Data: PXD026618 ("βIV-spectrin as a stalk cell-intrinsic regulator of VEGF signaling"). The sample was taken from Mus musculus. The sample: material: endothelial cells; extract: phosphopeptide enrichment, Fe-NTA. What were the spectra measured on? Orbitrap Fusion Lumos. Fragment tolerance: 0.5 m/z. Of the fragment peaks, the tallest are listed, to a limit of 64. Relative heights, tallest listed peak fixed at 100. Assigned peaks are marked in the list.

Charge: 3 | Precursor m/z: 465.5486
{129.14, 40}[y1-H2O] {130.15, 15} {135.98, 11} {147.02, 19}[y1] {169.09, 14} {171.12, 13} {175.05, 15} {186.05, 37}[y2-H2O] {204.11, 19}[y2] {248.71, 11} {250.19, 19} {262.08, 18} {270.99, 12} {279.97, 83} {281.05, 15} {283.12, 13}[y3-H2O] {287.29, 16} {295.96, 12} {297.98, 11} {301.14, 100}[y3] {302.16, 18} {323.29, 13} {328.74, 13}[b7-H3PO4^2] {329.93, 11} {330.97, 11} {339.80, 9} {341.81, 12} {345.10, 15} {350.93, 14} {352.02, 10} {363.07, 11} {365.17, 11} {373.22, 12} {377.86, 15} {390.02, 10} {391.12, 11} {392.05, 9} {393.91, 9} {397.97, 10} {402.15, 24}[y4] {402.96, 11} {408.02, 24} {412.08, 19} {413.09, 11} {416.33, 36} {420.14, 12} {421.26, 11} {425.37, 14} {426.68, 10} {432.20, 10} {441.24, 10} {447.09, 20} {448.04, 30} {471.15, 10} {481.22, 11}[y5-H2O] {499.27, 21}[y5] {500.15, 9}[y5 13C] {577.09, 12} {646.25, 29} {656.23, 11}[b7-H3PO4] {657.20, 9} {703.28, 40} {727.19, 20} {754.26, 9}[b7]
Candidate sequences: {"KNSET[Phospho]GGAAPTPGK": 0.55, "KNS[Phospho]ETGGAAPTPGK": 0.45}
Same sequence; the site is what is uncertain.
Source protein: SH2 domain-containing adapter protein E (She, Q8BSD5); Species: Mus musculus; Measured neutral mass: 1393.624 Da